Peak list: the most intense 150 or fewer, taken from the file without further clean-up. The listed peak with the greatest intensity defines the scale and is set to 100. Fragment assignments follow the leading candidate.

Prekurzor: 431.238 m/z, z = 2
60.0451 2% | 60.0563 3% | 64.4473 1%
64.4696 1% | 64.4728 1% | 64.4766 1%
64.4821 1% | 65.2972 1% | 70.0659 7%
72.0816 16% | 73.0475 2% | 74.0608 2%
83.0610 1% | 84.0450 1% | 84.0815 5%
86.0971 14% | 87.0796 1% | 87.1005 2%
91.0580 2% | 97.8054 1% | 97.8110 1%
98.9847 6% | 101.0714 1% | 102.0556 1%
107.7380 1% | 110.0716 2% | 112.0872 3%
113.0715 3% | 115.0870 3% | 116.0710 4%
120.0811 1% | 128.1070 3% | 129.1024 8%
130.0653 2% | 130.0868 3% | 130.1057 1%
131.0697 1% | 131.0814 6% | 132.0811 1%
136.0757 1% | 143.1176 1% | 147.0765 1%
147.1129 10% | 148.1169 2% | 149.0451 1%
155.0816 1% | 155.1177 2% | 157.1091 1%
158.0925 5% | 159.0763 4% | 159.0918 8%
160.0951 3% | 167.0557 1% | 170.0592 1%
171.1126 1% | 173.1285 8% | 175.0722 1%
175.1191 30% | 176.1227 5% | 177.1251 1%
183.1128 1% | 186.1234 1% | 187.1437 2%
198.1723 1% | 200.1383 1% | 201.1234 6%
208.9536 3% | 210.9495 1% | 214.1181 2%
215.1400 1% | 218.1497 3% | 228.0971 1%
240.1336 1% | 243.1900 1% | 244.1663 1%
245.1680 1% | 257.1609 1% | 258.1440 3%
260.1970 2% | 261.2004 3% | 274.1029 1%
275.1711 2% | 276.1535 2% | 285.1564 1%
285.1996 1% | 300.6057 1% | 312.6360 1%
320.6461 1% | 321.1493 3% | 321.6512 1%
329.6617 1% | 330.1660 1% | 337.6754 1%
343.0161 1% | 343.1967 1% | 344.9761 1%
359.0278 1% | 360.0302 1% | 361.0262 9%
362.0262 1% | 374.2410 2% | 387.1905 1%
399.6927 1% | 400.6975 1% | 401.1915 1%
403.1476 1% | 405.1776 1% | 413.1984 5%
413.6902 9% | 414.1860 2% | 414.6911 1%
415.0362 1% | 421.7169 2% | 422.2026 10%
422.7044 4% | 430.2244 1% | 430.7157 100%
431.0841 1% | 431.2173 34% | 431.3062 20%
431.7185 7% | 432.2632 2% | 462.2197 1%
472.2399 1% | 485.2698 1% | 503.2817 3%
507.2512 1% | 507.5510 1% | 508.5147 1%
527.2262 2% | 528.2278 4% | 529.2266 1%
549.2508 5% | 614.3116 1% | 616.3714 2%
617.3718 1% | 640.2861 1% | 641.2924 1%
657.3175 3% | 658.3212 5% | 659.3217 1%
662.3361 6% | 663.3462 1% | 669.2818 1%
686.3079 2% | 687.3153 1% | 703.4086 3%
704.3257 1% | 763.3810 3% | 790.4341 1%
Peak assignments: 147.11 y1, 275.17 y2, 374.24 y3, 503.28 y4, 616.37 y5, 703.41 y6, 790.43 y7, 159.08 b2, 129.10 y1-H2O, 130.09 y1-NH3, 257.16 y2-H2O, 258.14 y2-NH3, 485.27 y4-H2O, 343.20 y6-H2O(2+), 228.10 b3-H2O, 131.08 a2, 330.17 internal SLE, 60.05 imm(S), 72.08 imm(V), 84.05 imm(E-H2O), 84.08 imm(K-NH3), 86.10 imm(L/I), 101.07 imm(Q), 102.06 imm(E), 87.10 imm(L/I) iso1, 130.11 y1-H2O iso1, 148.12 y1 iso1, 617.37 y5 iso1
Proposed peptide: ASSLEVQK
How sure: 0.99
Modifications: none
Molecular formula: C36H64N10O14
Theoretical neutral mass: 860.4603 Da
Cleavages seen: 7 of 7
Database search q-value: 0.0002
Protein match: Protein CIP2A (CIP2A, Q8TCG1)
Position in protein: 850-857
Species: Homo sapiens

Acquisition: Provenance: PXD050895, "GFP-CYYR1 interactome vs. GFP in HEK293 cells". Taxonomy: Homo sapiens. Conditions of this sample: strain: HEK293; material: cell lysate; extract: GFP-Trap affinity pull-down. Proteins were subjected to digestion with trypsin. MS2 spectra: HCD, acquired on Q Exactive HF-X.